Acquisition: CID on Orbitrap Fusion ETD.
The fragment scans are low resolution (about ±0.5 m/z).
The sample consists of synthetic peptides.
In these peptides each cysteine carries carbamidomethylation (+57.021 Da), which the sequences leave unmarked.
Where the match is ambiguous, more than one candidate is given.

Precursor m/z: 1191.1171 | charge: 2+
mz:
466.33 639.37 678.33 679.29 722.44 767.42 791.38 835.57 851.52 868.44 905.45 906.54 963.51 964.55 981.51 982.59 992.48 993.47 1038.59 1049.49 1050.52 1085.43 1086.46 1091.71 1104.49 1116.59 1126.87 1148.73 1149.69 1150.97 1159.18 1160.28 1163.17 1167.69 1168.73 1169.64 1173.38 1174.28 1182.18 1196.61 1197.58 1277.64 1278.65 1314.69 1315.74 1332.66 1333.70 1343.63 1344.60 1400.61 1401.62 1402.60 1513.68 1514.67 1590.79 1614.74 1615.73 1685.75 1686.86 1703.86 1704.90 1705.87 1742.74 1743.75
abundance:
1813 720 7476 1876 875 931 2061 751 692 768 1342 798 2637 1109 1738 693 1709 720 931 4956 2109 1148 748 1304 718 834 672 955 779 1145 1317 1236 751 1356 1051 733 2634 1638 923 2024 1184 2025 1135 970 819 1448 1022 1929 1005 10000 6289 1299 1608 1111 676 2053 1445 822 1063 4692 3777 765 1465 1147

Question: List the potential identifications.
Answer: VQNAIIQTIGFFGSNLPDYQR
Chance of being right: 99%

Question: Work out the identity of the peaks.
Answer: 466.33 -> y3, 639.37 -> b6, 678.33 -> y5, 679.29 -> y5 13C, 767.42 -> b7, 791.38 -> y6, 851.52 -> b8-NH3, 868.44 -> b8, 905.45 -> y7, 906.54 -> y7 13C, 963.51 -> b9-H2O, 981.51 -> b9, 982.59 -> b9 13C, 992.48 -> y8, 993.47 -> y8 13C, 1038.59 -> b10, 1049.49 -> y9, 1050.52 -> y9 13C, 1167.69 -> b11-H2O, 1168.73 -> b11-H2O 13C, 1182.18 -> parent-H2O^2+, 1196.61 -> y10, 1197.58 -> y10 13C, 1314.69 -> b12-H2O, 1315.74 -> b12-H2O 13C, 1332.66 -> b12, 1333.70 -> b12 13C, 1343.63 -> y11, 1344.60 -> y11 13C, 1400.61 -> y12, 1401.62 -> y12 13C, 1513.68 -> y13, 1514.67 -> y13 13C, 1590.79 -> b15, 1614.74 -> y14, 1615.73 -> y14 13C, 1686.86 -> b16-NH3, 1703.86 -> b16, 1704.90 -> b16 13C, 1742.74 -> y15, 1743.75 -> y15 13C

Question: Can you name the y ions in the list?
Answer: y3, y5, y6, y7, y8, y9, y10, y11, y12, y13, y14 and y15.

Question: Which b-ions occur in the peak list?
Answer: b6, b7, b8, b9, b10, b12, b15 and b16.

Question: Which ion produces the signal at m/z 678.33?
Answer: The ion observed at m/z 678.33 is y5. It represents the last 5 residues (PDYQR), charge 1+.